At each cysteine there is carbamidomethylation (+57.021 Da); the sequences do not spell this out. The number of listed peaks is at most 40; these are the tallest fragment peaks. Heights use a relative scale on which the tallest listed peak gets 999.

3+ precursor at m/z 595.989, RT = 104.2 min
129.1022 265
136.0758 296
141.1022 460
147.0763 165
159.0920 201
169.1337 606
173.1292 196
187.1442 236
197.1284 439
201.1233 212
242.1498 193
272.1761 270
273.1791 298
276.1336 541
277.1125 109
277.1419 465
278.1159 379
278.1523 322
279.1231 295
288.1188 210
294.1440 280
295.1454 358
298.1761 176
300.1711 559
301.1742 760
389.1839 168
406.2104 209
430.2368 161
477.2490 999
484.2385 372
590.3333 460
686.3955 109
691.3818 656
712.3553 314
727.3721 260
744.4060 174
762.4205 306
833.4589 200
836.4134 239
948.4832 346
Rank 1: AGLPVTGEIDAATIAQMK
Reliability: good, 90%
PTMs: none; Theoretical neutral mass: 1784.9342 Da; Intensity explained: 38%; Cleavages seen: 9 of 17; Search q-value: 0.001; Observed mass: 1784.945 Da; Cleavage: one end was not made by the enzyme; Stretches of unproven order: A1-L3, P4-I9, M17-K18
Peak assignments:
129.1022 265 y1-H2O
136.0758 296 ?
141.1022 460 ?
147.0763 165 ?
159.0920 201 ?
169.1337 606 ?
173.1292 196 ?
187.1442 236 ?
197.1284 439 ?
201.1233 212 ?
242.1498 193 b3
272.1761 270 ?
273.1791 298 ?
276.1336 541 ?
277.1125 109 ?
277.1419 465 ?
278.1159 379 ?
278.1523 322 y2
279.1231 295 ?
288.1188 210 int(TGE)
294.1440 280 ?
295.1454 358 ?
298.1761 176 int(PVT)
300.1711 559 ?
301.1742 760 ?
389.1839 168 y3-NH3
406.2104 209 y3
430.2368 161 ?
477.2490 999 y4
484.2385 372 int(PVTGE)
590.3333 460 y5
686.3955 109 ?
691.3818 656 y6
712.3553 314 ?
727.3721 260 ?
744.4060 174 y7-H2O
762.4205 306 y7
833.4589 200 y8
836.4134 239 ?
948.4832 346 y9

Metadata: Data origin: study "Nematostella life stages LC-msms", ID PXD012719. Sample species: Nematostella vectensis. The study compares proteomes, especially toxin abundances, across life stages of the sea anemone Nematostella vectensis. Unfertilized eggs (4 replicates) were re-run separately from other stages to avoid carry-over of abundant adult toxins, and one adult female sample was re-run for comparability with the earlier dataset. The peptides result from digestion with trypsin. How were the spectra acquired? On Q Exactive, using HCD.